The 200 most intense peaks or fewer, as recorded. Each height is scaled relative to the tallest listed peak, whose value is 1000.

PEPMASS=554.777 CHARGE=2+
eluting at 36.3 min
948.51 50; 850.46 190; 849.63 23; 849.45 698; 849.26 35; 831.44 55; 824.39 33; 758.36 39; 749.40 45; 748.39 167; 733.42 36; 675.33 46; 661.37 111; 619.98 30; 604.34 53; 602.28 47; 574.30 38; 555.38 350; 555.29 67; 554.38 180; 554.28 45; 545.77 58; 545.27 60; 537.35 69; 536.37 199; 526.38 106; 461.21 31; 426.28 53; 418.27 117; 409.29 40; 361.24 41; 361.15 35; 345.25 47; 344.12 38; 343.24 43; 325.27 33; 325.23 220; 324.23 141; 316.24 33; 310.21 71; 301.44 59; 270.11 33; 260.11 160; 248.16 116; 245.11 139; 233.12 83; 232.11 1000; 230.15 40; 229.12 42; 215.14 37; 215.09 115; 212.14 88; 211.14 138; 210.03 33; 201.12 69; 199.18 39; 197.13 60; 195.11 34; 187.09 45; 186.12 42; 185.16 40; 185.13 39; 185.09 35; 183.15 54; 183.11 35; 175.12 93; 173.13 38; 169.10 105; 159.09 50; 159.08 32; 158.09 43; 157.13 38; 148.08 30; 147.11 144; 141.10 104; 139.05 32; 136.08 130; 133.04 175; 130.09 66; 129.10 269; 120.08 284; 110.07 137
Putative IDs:
1) C(cam)VTSGWGLTK (0.99)
Modified residues: carbamidomethylation on C1
Cleavages seen: 9 of 9
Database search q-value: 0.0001
Observed mass: 1107.539 Da
Order not shown by the fragments: none
Peak labels:
mz,ion
232.11,a2+
849.45,y8+
129.10,y1-H2O+
133.04,a1+
748.39,y7+
260.11,b2+
147.11,y1+
418.27,y4+
248.16,y2+
661.37,y6+
233.12,a2+ M+1
201.12,internal-VT
130.09,y1-NH3+
197.13,internal-LT-H2O
831.44,y8-H2O+
604.34,y5+
159.09,W immonium
948.51,y9+
749.40,y7+ M+1
343.24,y3-H2O+
361.24,y3+
230.15,y2-H2O+
173.13,internal-VT-CO
215.14,internal-LT
361.15,b3+
183.11,internal-VT-H2O

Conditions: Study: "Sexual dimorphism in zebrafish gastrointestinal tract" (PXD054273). This one is from Danio rerio. Experimental condition: material: gastrointestinal tract. Digest: trypsin. Recorded with HCD fragmentation (instrument: Q Exactive HF).